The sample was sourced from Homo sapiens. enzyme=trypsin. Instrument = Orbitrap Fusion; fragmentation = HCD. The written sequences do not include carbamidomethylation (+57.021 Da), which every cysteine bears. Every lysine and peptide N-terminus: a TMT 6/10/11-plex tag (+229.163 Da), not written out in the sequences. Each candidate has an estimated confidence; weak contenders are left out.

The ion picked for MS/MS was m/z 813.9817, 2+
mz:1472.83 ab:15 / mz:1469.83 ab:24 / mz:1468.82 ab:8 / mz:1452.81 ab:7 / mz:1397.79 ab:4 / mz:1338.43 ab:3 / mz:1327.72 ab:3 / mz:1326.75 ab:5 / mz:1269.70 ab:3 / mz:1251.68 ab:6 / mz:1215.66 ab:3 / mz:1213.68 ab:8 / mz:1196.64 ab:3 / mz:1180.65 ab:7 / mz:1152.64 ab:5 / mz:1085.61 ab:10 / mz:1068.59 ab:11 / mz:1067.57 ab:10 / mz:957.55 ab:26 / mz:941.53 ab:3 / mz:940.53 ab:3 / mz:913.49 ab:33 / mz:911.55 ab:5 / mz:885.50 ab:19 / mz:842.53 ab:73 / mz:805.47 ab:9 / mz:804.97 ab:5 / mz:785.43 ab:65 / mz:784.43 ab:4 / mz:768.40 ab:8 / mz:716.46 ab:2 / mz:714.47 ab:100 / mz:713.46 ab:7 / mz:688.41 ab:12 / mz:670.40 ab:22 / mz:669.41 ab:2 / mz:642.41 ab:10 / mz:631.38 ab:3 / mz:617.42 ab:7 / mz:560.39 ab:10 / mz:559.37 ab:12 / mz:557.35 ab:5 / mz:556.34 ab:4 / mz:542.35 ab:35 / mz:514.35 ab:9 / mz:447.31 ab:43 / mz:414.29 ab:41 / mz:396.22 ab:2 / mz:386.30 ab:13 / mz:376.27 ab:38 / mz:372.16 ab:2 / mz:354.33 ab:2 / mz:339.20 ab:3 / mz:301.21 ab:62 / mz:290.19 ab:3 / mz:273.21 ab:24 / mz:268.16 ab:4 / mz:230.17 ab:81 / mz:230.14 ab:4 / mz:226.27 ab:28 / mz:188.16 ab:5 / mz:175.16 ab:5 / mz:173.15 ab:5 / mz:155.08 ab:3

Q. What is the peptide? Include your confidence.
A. ALQQN[Deamidated]GAPGIAK
Confidence in the match: very high

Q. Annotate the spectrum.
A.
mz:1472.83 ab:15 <?> / mz:1469.83 ab:24 <?> / mz:1468.82 ab:8 <?> / mz:1452.81 ab:7 <?> / mz:1397.79 ab:4 <?> / mz:1338.43 ab:3 <?> / mz:1327.72 ab:3 <?> / mz:1326.75 ab:5 <y_11> / mz:1269.70 ab:3 <?> / mz:1251.68 ab:6 <b_11> / mz:1215.66 ab:3 <?> / mz:1213.68 ab:8 <y_10> / mz:1196.64 ab:3 <y_10-NH3> / mz:1180.65 ab:7 <b_10> / mz:1152.64 ab:5 <?> / mz:1085.61 ab:10 <y_9> / mz:1068.59 ab:11 <y_9-NH3> / mz:1067.57 ab:10 <b_9> / mz:957.55 ab:26 <y_8> / mz:941.53 ab:3 <y_8-NH3 iso1> / mz:940.53 ab:3 <y_8-NH3> / mz:913.49 ab:33 <b_7> / mz:911.55 ab:5 <?> / mz:885.50 ab:19 <a_7> / mz:842.53 ab:73 <y_7> / mz:805.47 ab:9 <precursor-NH3^2> / mz:804.97 ab:5 <precursor-H2O^2> / mz:785.43 ab:65 <b_5> / mz:784.43 ab:4 <?> / mz:768.40 ab:8 <b_5-NH3> / mz:716.46 ab:2 <?> / mz:714.47 ab:100 <y_5> / mz:713.46 ab:7 <?> / mz:688.41 ab:12 <?> / mz:670.40 ab:22 <b_4> / mz:669.41 ab:2 <?> / mz:642.41 ab:10 <a_4> / mz:631.38 ab:3 <?> / mz:617.42 ab:7 <y_4> / mz:560.39 ab:10 <y_3> / mz:559.37 ab:12 <?> / mz:557.35 ab:5 <?> / mz:556.34 ab:4 <?> / mz:542.35 ab:35 <b_3> / mz:514.35 ab:9 <a_3> / mz:447.31 ab:43 <y_2> / mz:414.29 ab:41 <b_2> / mz:396.22 ab:2 <?> / mz:386.30 ab:13 <a_2> / mz:376.27 ab:38 <y_1> / mz:372.16 ab:2 <?> / mz:354.33 ab:2 <?> / mz:339.20 ab:3 <APGI internal> / mz:301.21 ab:62 <b_1> / mz:290.19 ab:3 <?> / mz:273.21 ab:24 <a_1> / mz:268.16 ab:4 <PGI internal> / mz:230.17 ab:81 <cleaved tag> / mz:230.14 ab:4 <?> / mz:226.27 ab:28 <?> / mz:188.16 ab:5 <?> / mz:175.16 ab:5 <?> / mz:173.15 ab:5 <?> / mz:155.08 ab:3 <PG internal>

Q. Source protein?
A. Very long chain fatty acid elongase 1 (ELOVL1, Q9BW60), residues 264 to 275.

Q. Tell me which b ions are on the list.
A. b1, b2, b3, b4, b5, b7, b9, b10 and b11.

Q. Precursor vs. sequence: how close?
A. From the calculated m/z, 813.9826, an error of -1.1 ppm follows.